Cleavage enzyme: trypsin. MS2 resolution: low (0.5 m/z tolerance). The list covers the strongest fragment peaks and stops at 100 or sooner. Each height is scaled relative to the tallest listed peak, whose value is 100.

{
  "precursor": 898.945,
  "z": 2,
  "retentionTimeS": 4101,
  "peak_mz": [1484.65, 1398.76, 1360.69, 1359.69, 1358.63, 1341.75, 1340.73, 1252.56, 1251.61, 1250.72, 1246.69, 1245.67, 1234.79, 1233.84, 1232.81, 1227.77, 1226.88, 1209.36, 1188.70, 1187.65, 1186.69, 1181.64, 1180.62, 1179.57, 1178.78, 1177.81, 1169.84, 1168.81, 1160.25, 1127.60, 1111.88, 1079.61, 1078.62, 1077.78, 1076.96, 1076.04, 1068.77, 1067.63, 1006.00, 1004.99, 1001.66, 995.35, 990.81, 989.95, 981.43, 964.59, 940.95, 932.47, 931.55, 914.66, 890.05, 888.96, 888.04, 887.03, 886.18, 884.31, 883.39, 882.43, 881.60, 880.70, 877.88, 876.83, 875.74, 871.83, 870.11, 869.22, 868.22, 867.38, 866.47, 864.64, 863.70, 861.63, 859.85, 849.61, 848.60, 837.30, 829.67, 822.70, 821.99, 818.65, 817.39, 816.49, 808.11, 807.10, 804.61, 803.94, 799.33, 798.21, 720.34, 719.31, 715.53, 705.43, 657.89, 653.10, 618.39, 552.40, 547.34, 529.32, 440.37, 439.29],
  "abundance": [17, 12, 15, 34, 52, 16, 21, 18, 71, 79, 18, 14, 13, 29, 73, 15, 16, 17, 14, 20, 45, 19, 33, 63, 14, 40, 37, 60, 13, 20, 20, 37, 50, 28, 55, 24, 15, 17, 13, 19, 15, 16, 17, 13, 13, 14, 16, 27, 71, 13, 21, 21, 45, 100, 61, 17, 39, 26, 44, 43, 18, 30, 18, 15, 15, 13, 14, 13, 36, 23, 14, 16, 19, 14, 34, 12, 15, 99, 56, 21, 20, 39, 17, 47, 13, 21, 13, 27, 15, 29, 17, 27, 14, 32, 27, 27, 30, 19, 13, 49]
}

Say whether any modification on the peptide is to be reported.
Modifications to report: none.

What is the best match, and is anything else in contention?
  ALQSFATFDTYIYEK, 99%

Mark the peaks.
1250.72 y10 | 931.55 y7 | 1251.61 y10 M+1 | 1179.57 y9 | 1358.63 b12 | 1078.62 y8 | 439.29 y3 | 807.10 y13 2+ | 816.49 y6 | 1079.61 y8 M+1 | 866.47 b8 | 1359.69 b12 M+1 | 1180.62 y9 M+1 | 547.34 b5 | 552.40 y4 | 932.47 y7 M+1 | 618.39 b6 | 1340.73 b12-H2O | 817.39 y6 M+1 | 529.32 b5-H2O | 1484.65 y12 | 715.53 y5 | 1341.75 b12-H2O M+1 | 1245.67 b11 | 863.70 y14 2+ | 440.37 y3 M+1 | 867.38 b8 M+1

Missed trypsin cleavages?
None were missed.

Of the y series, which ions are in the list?
y3, y4, y5, y6, y7, y8, y9, y10, y12, y13 and y14.

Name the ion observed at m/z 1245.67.
You are looking at b11 at m/z 1245.67, which corresponds to the first 11 residues (ALQSFATFDTY), charge 1+.

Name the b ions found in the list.
b5, b6, b8, b11 and b12.